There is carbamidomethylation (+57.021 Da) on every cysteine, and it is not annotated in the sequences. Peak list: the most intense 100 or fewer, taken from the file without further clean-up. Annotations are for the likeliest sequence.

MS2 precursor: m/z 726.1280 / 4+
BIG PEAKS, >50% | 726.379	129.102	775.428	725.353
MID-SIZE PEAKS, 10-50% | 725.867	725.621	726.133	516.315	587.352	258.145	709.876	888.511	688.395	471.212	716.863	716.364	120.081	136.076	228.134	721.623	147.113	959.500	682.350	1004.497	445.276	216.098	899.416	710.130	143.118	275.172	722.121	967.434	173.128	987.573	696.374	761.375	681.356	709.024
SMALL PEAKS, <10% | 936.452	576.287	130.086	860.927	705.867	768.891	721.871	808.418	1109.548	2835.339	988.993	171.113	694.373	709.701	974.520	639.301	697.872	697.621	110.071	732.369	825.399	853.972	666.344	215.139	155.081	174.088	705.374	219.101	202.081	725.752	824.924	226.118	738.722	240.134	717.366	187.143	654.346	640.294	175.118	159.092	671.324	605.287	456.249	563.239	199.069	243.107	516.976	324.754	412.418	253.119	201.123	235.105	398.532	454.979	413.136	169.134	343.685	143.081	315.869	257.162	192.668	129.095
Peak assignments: y1 +K at 147.113, y2 +Q at 275.172, y4 +GI at 445.276, y5 +A at 516.315, y6 +A at 587.352, y7 +T at 688.395, y8 +S at 775.428, y9 +L at 888.511, y10 +V at 987.573, b3++ +SMK at 174.088, b17+++ at 709.701, y1-H2O at 129.102, y1-NH3 at 130.086, y2-H2O at 257.162, y2-NH3 at 258.145, prec-CH4SO++++ at 710.130, prec-H2O++++ at 721.623, prec-NH3++++ at 721.871, prec++++ at 726.133, imm(F) at 120.081, imm(W) at 159.092, prec-NH3++++ 13C at 722.121, prec++++ 13C at 726.379
Ranking:
#1 SMKVM[Oxidation]FKCLWKNCGKVLSTAAGIQK (prob. 65%)
#2 SM[Oxidation]KVMFKCLWKNCGKVLSTAAGIQK (prob. 25%)
From protein: Zinc finger protein 704 (ZNF704, Q6ZNC4); Position in protein: 188-212; Species: Homo sapiens; Measured neutral mass: 2900.483 Da

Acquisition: The material is from Homo sapiens. Fragmentation method: HCD.